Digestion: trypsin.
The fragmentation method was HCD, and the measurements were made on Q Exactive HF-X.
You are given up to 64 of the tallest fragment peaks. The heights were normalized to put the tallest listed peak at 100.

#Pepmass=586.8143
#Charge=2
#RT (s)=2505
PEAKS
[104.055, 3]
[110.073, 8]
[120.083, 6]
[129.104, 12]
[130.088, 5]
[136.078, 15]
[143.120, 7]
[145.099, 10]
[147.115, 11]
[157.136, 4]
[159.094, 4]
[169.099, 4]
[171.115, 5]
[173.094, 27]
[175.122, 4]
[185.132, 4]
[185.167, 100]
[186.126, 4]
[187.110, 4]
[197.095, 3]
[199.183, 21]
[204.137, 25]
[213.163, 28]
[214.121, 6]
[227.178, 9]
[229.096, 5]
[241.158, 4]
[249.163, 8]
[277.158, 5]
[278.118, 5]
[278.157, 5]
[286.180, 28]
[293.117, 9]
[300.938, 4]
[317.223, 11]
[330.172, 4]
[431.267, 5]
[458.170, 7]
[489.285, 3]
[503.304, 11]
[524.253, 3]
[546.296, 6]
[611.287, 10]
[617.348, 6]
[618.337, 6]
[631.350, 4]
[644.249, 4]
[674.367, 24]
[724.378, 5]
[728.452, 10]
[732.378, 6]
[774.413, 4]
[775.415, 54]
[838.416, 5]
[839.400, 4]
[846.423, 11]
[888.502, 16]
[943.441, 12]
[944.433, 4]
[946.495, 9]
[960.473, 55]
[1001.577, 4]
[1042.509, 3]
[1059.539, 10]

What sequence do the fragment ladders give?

Precursor m/z 586.8143, charge 2+, neutral mass 1171.614 Da.

y series, reading in from the C-terminus, initial value water plus a proton (19.018):
y1 147.115: +128.097 = K
y2 204.137: +57.022 = G
y3 317.223: +113.086 = L/I
y4 503.304: +186.081 = W
y5 618.337: +115.033 = D
y6 732.378: +114.041 = N
y7 846.423: +114.045 = N
y8 960.473: +114.050 = N
y9 1059.539: +99.066 = V
Remaining mass between the last y ion and MH+: 113.08 = L/I

Record: peptide IVNNNDWLGK, matched; mass 1171.599 Da, calculated. Telling L from I takes more than these masses.

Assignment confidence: 0.99
Peak assignments: 129.104 = y1-18; 130.088 = y1-17; 147.115 = y1; 159.094 = Imm-W; 185.167 = a2; 186.126 = y2-18; 187.110 = y2-17; 204.137 = y2; 213.163 = b2; 317.223 = y3; 458.170 = internal NNND; 503.304 = y4; 618.337 = y5; 732.378 = y6; 846.423 = y7; 943.441 = y8-17; 960.473 = y8; 1042.509 = y9-17; 1059.539 = y9
Probable co-eluting peptide: TALITGGASGLGR (2+, m/z 587.34): 173.094 = b2; 175.122 = y1; 286.180 = b3; 489.285 = y5; 617.348 = y7; 674.367 = y8; 775.415 = y9; 888.502 = y10